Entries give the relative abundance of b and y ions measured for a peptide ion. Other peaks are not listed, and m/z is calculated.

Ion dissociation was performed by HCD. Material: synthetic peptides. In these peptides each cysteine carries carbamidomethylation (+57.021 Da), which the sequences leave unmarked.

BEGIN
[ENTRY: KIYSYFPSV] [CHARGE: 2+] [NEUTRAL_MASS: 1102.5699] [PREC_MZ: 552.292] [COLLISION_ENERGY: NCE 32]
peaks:
118.086 / 190 y1
205.118 / 200 y2
242.186 / 40 b2
302.171 / 999 y3
405.250 / 70 b3
449.239 / 120 y4
492.282 / 60 b4
655.345 / 320 b5
802.413 / 769 b6
986.498 / 80 b8
END

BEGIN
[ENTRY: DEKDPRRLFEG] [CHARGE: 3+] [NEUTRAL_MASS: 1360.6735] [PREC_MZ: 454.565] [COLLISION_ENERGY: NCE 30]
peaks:
245.077 / 10 b2
373.172 / 50 b3
437.748 / 999 y7++
488.199 / 200 b4
559.309 / 10 y9++
623.831 / 10 y10++
END

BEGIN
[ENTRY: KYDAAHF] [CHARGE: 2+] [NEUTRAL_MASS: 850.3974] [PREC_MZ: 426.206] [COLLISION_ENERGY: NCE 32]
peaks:
166.086 / 120 y1
275.137 / 50 b5++
292.166 / 40 b2
303.145 / 999 y2
343.666 / 100 b6++
374.182 / 130 y3
407.193 / 70 b3
445.219 / 180 y4
478.230 / 50 b4
549.267 / 240 b5
560.246 / 370 y5
686.326 / 80 b6
723.310 / 629 y6
END

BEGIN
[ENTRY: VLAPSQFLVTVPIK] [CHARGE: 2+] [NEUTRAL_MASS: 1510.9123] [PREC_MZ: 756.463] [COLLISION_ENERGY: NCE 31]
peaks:
147.113 / 170 y1
213.160 / 999 b2
260.197 / 50 y2
284.197 / 180 b3
357.250 / 879 y3
456.318 / 160 y4
557.366 / 260 y5
614.869 / 759 y11++
650.387 / 350 y12++
656.434 / 300 y6
743.409 / 70 b7
769.518 / 320 y7
856.493 / 10 b8
916.587 / 370 y8
1044.645 / 170 y9
1131.677 / 300 y10
1228.730 / 579 y11
1299.767 / 210 y12
END

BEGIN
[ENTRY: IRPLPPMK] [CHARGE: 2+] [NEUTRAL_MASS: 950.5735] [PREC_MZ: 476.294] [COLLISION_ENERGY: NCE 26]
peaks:
147.113 / 480 y1
240.668 / 20 b4++
270.192 / 220 b2
278.153 / 20 y2
289.195 / 999 b5++
337.721 / 310 b6++
341.701 / 20 y6++
375.206 / 160 y3
403.241 / 20 b7++
419.752 / 50 y7++
472.259 / 519 y4
480.329 / 719 b4
577.382 / 140 b5
682.396 / 270 y6
805.475 / 679 b7
END